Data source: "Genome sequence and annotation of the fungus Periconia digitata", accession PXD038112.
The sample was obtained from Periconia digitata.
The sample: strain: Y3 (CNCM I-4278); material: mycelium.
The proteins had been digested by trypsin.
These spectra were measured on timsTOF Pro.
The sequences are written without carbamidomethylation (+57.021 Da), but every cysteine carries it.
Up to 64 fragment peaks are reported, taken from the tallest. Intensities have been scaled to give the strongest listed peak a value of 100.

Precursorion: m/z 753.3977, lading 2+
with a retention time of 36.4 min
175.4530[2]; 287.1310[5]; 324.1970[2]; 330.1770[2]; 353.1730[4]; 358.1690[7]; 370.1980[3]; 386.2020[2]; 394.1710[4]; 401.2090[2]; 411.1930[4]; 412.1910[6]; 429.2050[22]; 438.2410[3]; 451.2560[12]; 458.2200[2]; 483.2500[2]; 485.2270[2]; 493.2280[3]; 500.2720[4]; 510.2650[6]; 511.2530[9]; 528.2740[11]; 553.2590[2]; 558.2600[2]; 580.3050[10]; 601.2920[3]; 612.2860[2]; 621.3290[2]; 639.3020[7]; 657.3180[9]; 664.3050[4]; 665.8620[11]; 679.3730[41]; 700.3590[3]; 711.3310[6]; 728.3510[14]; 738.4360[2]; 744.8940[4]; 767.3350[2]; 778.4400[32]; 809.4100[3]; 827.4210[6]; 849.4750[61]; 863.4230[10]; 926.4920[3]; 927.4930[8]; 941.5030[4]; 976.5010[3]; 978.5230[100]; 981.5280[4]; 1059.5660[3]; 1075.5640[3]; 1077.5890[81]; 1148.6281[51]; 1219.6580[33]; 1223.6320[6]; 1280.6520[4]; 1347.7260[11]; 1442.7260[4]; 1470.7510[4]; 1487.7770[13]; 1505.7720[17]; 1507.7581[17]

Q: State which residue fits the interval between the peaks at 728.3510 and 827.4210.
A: Observed difference: 99.0700. Matching residue: valine (V). Residue mass: 99.0684.

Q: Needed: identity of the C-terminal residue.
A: That is arginine (R).

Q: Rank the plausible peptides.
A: GTQAAVEAVVEYLR (confident)

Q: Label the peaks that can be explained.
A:
ion	m/z
y3	451.2560
y4	580.3050
y5	679.3730
y6	778.4400
y7	849.4750
y8	978.5230
y9	1077.5890
y10	1148.6281
y11	1219.6580
y12	1347.7260
b3	287.1310
b4	358.1690
b5	429.2050
b6	528.2740
b7	657.3180
b8	728.3510
b9	827.4210
b10	926.4920
y9-H2O	1059.5660
b5-H2O	411.1930
b6-H2O	510.2650
b6-NH3	511.2530
b7-H2O	639.3020
b8-NH3	711.3310
b9-H2O	809.4100
a4	330.1770
a5	401.2090
a8	700.3590
precursor-NH3++	744.8940

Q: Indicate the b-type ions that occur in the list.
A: b3, b4, b5, b6, b7, b8, b9 and b10.

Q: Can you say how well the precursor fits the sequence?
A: With a calculated m/z of 753.4016, the error comes to -5.1 ppm.

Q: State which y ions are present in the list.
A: y3, y4, y5, y6, y7, y8, y9, y10, y11 and y12.

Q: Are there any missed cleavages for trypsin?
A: The peptide contains none.